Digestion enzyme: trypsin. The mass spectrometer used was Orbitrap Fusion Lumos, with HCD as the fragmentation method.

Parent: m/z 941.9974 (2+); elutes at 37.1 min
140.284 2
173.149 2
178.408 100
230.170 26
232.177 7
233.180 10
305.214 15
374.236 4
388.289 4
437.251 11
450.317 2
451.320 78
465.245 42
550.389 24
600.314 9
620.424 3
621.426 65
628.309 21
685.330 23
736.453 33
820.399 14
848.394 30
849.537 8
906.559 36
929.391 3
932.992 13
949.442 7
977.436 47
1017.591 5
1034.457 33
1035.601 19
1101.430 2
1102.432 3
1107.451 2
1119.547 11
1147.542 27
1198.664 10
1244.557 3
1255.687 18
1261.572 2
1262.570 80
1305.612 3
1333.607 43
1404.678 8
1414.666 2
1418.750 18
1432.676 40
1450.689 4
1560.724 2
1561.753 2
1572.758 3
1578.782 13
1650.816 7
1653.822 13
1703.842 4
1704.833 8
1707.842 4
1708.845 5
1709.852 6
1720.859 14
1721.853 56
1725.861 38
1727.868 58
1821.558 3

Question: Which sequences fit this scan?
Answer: (tmtpro)-C(cam)YGYEGIDAVK(tmtpro)
Reliability: 99%

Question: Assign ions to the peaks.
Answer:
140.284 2 none
173.149 2 none
178.408 100 none
230.170 26 none
232.177 7 none
233.180 10 none
305.214 15 cleaved tag
374.236 4 none
388.289 4 none
437.251 11 a_1
450.317 2 none
451.320 78 y_1
465.245 42 b_1
550.389 24 y_2
600.314 9 a_2
620.424 3 none
621.426 65 y_3
628.309 21 b_2
685.330 23 b_3
736.453 33 y_4
820.399 14 a_4
848.394 30 b_4
849.537 8 y_5
906.559 36 y_6
929.391 3 none
932.992 13 parent-H2O(2+)
949.442 7 a_5
977.436 47 b_5
1017.591 5 y_7-H2O
1034.457 33 b_6
1035.601 19 y_7
1101.430 2 none
1102.432 3 none
1107.451 2 none
1119.547 11 a_7
1147.542 27 b_7
1198.664 10 y_8
1244.557 3 b_8-H2O
1255.687 18 y_9
1261.572 2 none
1262.570 80 b_8
1305.612 3 a_9
1333.607 43 b_9
1404.678 8 a_10
1414.666 2 b_10-H2O
1418.750 18 y_10
1432.676 40 b_10
1450.689 4 none
1560.724 2 none
1561.753 2 none
1572.758 3 none
1578.782 13 none
1650.816 7 none
1653.822 13 none
1703.842 4 none
1704.833 8 none
1707.842 4 none
1708.845 5 none
1709.852 6 none
1720.859 14 none
1721.853 56 none
1725.861 38 none
1727.868 58 none
1821.558 3 none

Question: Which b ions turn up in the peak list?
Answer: b1, b2, b3, b4, b5, b6, b7, b8, b9 and b10.

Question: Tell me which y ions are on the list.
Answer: y1, y2, y3, y4, y5, y6, y7, y8, y9 and y10.

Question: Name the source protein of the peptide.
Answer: Eukaryotic translation initiation factor 2 subunit 1 (EIF2S1, P05198), residues 199 to 209.

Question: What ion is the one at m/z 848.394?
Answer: m/z 848.394 = b_4; the first 4 residues (CYGY), charge 1+.